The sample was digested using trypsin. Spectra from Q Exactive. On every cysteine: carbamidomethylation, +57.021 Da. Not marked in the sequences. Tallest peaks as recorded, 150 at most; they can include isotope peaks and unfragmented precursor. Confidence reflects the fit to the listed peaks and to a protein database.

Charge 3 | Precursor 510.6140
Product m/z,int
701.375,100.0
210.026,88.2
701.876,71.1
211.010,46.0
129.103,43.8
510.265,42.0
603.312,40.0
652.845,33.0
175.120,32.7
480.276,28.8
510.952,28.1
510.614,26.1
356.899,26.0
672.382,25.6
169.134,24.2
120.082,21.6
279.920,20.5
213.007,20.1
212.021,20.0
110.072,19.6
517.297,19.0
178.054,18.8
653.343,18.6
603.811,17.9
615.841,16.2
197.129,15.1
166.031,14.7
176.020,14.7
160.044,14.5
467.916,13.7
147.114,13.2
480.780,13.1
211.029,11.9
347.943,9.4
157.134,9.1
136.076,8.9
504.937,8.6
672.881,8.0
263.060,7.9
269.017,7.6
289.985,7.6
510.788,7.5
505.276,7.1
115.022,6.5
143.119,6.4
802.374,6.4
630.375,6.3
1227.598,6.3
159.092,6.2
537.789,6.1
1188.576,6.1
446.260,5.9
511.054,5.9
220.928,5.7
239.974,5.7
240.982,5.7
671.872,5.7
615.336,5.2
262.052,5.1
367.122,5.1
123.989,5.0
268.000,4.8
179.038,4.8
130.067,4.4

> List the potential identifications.
KPVMDVAPFRVDR
Confidence: secure, 99%

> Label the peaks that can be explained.
m/z 120.082: Imm-F
m/z 175.120: y(1)
m/z 467.916: y(12)+++
m/z 480.276: y(8)++
m/z 480.780: y(8)++ isotope
m/z 504.937: precursor-NH3+++
m/z 510.614: precursor+++
m/z 510.952: precursor+++ isotope
m/z 537.789: y(9)++
m/z 603.312: y(10)++
m/z 603.811: y(10)++ isotope
m/z 652.845: y(11)++
m/z 653.343: y(11)++ isotope
m/z 701.375: y(12)++
m/z 701.876: y(12)++ isotope